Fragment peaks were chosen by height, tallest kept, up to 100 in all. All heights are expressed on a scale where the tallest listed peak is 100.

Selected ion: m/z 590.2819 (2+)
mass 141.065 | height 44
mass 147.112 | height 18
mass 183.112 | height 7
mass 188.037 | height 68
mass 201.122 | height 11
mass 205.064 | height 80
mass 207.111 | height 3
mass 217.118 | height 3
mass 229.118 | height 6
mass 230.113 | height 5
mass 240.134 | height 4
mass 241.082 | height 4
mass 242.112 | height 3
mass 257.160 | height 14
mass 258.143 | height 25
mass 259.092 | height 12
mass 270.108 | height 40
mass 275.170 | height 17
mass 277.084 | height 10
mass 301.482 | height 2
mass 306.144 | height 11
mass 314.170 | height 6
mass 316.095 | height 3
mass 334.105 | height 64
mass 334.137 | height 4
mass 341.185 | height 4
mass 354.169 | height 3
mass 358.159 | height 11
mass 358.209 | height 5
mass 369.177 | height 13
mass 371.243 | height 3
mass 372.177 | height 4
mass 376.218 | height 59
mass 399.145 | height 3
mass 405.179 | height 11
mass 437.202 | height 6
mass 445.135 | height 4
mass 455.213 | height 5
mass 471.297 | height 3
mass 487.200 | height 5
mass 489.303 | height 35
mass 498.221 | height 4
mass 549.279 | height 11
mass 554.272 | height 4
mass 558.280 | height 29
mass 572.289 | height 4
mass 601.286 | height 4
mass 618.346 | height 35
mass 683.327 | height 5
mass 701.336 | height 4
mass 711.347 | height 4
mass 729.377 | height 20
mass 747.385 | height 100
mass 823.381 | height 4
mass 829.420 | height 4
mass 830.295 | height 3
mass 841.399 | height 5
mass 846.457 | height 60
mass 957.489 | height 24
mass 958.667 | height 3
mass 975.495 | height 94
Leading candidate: GM[Oxidation]EVEELTQK, 99%
Modified residues: oxidation on M2 | Monoisotopic mass: 1178.5489 Da | Matched intensity: 81% | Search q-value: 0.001 | Source protein: DNA primase DnaG (dnaG, R9T675) | Residues the ladder does not order: G1-M2
Fragment assignments: 147.11: y1, 275.17: y2, 376.22: y3, 489.30: y4, 618.35: y5, 747.39: y6, 846.46: y7, 975.50: y8, 205.06: b2, 334.11: b3, 257.16: y2-H2O, 258.14: y2-NH3, 358.21: y3-H2O, 729.38: y6-H2O, 829.42: y7-NH3, 957.49: y8-H2O, 141.07: b2-CH4SO, 270.11: b3-CH4SO, 316.10: b3-H2O, 369.18: b4-CH4SO, 498.22: b5-CH4SO, 558.28: precursor-CH4SO^2, 201.12: internal EV-CO, 229.12: internal EV, 230.11: internal TQ, 241.08: internal EE-H2O, 259.09: internal EE, 277.08: internal M[Oxidation]E, 358.16: internal EVE, 372.18: internal EEL, 487.20: internal EVEE

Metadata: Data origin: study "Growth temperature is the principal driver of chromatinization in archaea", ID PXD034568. The digest was prepared with trypsin. Acquisition details: instrument Q Exactive, fragmentation HCD.